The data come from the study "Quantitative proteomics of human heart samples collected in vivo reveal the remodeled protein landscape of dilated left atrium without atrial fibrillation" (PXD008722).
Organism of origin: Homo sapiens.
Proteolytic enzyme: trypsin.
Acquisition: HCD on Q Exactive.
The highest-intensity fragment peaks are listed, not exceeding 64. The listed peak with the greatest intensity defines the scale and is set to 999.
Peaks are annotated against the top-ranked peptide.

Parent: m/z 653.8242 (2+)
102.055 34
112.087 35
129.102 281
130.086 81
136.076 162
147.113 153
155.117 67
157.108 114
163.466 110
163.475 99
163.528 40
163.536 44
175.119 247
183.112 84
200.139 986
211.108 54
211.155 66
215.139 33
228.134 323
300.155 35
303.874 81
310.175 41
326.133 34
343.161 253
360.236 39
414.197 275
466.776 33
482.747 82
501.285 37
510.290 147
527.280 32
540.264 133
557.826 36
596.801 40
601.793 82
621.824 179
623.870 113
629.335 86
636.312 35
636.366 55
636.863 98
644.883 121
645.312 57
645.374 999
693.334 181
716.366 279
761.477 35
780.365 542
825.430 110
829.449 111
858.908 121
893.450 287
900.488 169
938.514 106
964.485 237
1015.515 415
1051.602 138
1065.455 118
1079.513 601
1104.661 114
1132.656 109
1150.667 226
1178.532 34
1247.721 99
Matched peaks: 147.11 = y1, 360.24 = y3, 636.31 = y5, 693.33 = y6, 780.37 = y7, 893.45 = y8, 964.49 = y9, 482.75 = y9^2, 1079.51 = y10, 540.26 = y10^2, 596.80 = y11^2, 228.13 = b2, 343.16 = b3, 414.20 = b4, 527.28 = b5, 129.10 = y1-H2O, 130.09 = y1-NH3, 629.34 = y6-CH4SO, 716.37 = y7-CH4SO, 829.45 = y8-CH4SO, 900.49 = y9-CH4SO, 1015.52 = y10-CH4SO, 211.11 = b2-NH3, 326.13 = b3-NH3, 200.14 = a2, 621.82 = precursor-CH4SO^2, 645.31 = precursor-NH3^2, 300.16 = int. IDA, 102.06 = immonium E, 112.09 = immonium R-NH3
Best match: NIDALSGM(+15.99)EGRK [very high, 99%]
PTMs: oxidation on M8; Mass error: -0.7 ppm; Intensity explained: 59%; Backbone bonds with an ion: 9 of 11; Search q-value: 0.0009; Source protein: Troponin I, cardiac muscle (TNNI3, P19429); Protein's organism: Homo sapiens; Measured neutral mass: 1305.634 Da; Stretches of unproven order: M8-E9, G10-R11